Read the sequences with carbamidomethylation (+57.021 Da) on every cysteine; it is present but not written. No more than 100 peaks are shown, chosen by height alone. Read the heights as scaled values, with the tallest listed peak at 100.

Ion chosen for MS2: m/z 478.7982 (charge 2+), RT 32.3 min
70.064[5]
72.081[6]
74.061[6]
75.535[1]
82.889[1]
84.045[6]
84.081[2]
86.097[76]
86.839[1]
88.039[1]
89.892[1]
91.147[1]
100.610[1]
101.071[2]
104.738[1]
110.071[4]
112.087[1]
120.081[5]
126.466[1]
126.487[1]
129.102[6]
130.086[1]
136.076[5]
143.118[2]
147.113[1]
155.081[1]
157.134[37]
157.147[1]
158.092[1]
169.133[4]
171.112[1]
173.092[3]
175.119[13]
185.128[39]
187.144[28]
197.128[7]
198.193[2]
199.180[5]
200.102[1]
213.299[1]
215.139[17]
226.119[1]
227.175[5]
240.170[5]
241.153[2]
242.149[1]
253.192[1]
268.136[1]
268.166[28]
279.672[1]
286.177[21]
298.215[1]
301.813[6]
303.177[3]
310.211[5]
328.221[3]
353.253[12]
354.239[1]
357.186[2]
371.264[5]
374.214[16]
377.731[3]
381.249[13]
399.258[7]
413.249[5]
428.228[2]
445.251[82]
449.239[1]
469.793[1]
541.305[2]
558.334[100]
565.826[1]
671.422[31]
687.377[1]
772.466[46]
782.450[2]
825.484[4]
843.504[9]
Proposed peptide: LATLIAAQR 0.99
Modifications: none
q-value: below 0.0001
Order not fixed by the main ion series: none
Identified fragments:
74.06,imm(T)
84.05,imm(Q-NH3)
86.10,imm(L/I)
101.07,imm(Q)
112.09,imm(R-NH3)
155.08,int AT-H2O
157.13,a2
158.09,y1-NH3
173.09,int AT
175.12,y1
185.13,b2
187.14,int TL-CO
197.13,int TL-H2O
199.18,int LI-CO
200.10,int AQ
215.14,int TL
227.18,int LI
268.17,b3-H2O
279.67,y5(2+)
286.18,b3
298.22,int LIA
303.18,y2
310.21,int TLI-H2O
328.22,int TLI
357.19,y3-NH3
371.26,a4
374.21,y3
377.73,y7-H2O(2+)
381.25,b4-H2O
399.26,b4
413.25,y8-H2O(2+)
428.23,y4-NH3
445.25,y4
469.79,precursor-H2O(2+)
541.31,y5-NH3
558.33,y5
671.42,y6
772.47,y7
843.50,y8

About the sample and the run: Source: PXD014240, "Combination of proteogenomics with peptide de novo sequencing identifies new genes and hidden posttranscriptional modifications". organism=Sordaria macrospora. Experimental condition: strain: R19027 (wild type); genotype: wild type; genome: PRJNA391581; material: mycelium; time: 7 days; medium: BMM liquid medium; method: trypsin digestion, pH 8. Enzyme used for proteolysis: trypsin.